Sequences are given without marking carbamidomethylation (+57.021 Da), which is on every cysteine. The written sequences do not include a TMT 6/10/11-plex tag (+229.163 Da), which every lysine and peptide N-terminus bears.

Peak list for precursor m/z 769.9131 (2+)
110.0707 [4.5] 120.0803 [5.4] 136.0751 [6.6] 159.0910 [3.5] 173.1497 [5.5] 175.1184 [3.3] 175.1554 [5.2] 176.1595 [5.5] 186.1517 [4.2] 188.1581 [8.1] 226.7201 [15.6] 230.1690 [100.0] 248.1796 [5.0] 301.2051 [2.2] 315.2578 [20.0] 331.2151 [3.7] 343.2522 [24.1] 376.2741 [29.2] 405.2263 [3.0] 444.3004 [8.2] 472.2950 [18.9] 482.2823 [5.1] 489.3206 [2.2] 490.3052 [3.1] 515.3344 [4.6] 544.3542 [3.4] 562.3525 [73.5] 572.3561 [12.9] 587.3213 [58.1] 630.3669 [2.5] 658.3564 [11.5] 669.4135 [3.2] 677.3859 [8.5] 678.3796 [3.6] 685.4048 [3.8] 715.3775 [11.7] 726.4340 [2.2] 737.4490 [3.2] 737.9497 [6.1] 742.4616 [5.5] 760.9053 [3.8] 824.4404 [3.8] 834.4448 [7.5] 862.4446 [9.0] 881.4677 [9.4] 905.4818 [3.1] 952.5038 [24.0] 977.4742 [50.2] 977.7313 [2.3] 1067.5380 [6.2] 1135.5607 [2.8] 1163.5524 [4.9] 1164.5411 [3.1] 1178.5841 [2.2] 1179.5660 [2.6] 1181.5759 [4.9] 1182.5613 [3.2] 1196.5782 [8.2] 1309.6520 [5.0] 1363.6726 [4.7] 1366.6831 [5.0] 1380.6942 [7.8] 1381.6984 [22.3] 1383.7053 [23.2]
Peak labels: 376.2741 is y1 +K, 562.3525 is y2 +W, 677.3859 is y3 +D, 824.4404 is y4 +F, 881.4677 is y5 +G, 952.5038 is y6 +A, 1067.5380 is y7 +D, 1196.5782 is y8 +E, 343.2522 is b1 +L, 472.2950 is b2 +E, 587.3213 is b3 +D, 658.3564 is b4 +A, 715.3775 is b5 +G, 862.4446 is b6 +F, 977.4742 is b7 +D, 1163.5524 is b8 +W, 315.2578 is a1, 444.3004 is a2, 630.3669 is a4, 834.4448 is a6, 1135.5607 is a8, 760.9053 is precursor-H2O^2, 120.0803 is imm. F, 159.0910 is imm. W, 230.1690 is whole tag, 678.3796 is y3+i, 1164.5411 is b8+i
Proposed sequence: LEDAGFDWK
Estimated probability: 0.99
Alternatives: -
Modified residues: only the fixed ones
Calculated mass: 1537.8182 Da
Precursor error: -4.3 ppm
Explained intensity: 71%
Backbone bonds with an ion: 8 of 8
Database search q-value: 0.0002
Residues whose order the peaks leave open: none

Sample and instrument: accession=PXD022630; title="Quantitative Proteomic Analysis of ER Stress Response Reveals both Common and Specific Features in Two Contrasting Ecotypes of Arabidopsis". Sample: Arabidopsis thaliana. Digest: trypsin. The instrument in this experiment was Q Exactive; ions were fragmented by HCD.